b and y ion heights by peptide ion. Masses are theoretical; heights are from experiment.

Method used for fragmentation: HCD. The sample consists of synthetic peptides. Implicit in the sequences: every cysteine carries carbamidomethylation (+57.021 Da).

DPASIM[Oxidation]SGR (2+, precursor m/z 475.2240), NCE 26
737.361 (4699) = y7
666.324 (7900) = y6
579.292 (6498) = y5
466.208 (9999) = y4
417.711 (6098) = y8²⁺
371.156 (2199) = b4
369.184 (2400) = y7²⁺
284.124 (4699) = b3
213.087 (4099) = b2
175.119 (3401) = y1

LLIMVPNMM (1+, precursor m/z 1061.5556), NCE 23
912.505 (1000) = b8
835.387 (200) = y7
781.464 (200) = b7
722.303 (500) = y6
667.421 (200) = b6
591.263 (800) = y5
570.368 (3401) = b5
492.194 (9999) = y4
471.300 (1200) = b4
340.259 (400) = b3

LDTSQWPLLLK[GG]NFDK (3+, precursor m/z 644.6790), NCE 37
1387.773 (1000) = y10
1201.694 (9999) = y9
1104.641 (1999) = y8
991.557 (5097) = y7
878.473 (6801) = y6
828.389 (900) = b7
765.389 (6298) = y5
694.390 (600) = y10²⁺
601.351 (1400) = y9²⁺
545.257 (800) = b5
523.251 (5200) = y4
439.740 (400) = y6²⁺
409.208 (1500) = y3
383.198 (400) = y5²⁺
330.166 (1200) = b3
262.140 (800) = y2
229.118 (5898) = b2
147.113 (2300) = y1

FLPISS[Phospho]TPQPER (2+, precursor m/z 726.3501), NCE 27
1191.541 (1300) = y10
981.404 (900) = y8
894.372 (300) = y7
727.373 (400) = y6
652.816 (200) = y11²⁺
626.326 (1300) = y5
596.274 (9999) = y10²⁺
529.273 (200) = y4
401.214 (900) = y3
358.213 (300) = b3
261.160 (700) = b2
175.119 (400) = y1

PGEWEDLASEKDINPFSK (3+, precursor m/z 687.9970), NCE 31
1463.738 (488) = y13
1348.711 (488) = y12
1235.627 (2683) = y11
1164.589 (4145) = y10
1114.469 (488) = b10
1077.557 (1219) = y9
985.426 (488) = b9
982.965 (8778) = y17²⁺
954.455 (2439) = y16²⁺
948.515 (3415) = y8
898.394 (1950) = b8
889.933 (5610) = y15²⁺
827.357 (2683) = b7
820.420 (6586) = y7
796.894 (3415) = y14²⁺
792.862 (2683) = b14²⁺
735.841 (488) = b13²⁺
732.372 (2927) = y13²⁺
714.273 (6830) = b6
705.393 (3171) = y6
679.299 (2927) = b12²⁺
674.859 (3171) = y12²⁺
618.317 (1708) = y11²⁺
599.246 (3171) = b5
592.309 (3659) = y5
582.798 (2195) = y10²⁺
539.282 (488) = y9²⁺
478.266 (9999) = y4
474.761 (2439) = y8²⁺
470.203 (2439) = b4
381.213 (1708) = y3
284.124 (9023) = b3
234.145 (8290) = y2
155.081 (7558) = b2
147.113 (3171) = y1

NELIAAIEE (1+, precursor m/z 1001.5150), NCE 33
725.419 (100) = b7
612.335 (1200) = b6
541.298 (1400) = b5
470.261 (1700) = b4
357.177 (9999) = b3
277.103 (500) = y2
244.093 (6601) = b2

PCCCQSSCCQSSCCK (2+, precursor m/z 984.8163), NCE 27
1711.542 (9999) = y13
1551.511 (8100) = y12
1391.481 (4399) = y11
1263.422 (9599) = y10
1176.390 (9101) = y9
1089.358 (6899) = y8
1040.305 (2700) = b8
936.290 (3000) = y14²⁺
929.327 (7797) = y7
769.297 (2800) = y6
706.211 (3000) = b5
641.238 (8900) = y5
578.152 (3701) = b4
554.206 (5800) = y4
467.174 (4899) = y3
418.121 (4299) = b3
307.143 (5297) = y2
258.091 (9101) = b2